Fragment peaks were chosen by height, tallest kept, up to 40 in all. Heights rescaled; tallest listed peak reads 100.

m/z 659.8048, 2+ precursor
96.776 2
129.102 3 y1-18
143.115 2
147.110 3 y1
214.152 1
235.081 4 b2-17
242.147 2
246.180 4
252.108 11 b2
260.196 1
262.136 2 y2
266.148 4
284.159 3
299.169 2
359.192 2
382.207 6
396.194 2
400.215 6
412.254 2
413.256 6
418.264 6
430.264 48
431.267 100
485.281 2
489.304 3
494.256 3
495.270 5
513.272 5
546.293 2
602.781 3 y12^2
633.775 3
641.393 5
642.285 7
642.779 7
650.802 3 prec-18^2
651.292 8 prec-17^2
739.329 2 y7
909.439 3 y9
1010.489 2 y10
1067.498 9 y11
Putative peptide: NHGTAVTSSMADK
Reliability: 99%
Modifications: none
Error: -2.5 ppm
Backbone bonds with an ion: 7 of 12
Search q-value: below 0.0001

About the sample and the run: Recorded for this sample: organism: Synechococcus; treatment: cyanophage infection. The protease here was trypsin. Peptides were fragmented with HCD and the spectra were recorded on Q Exactive.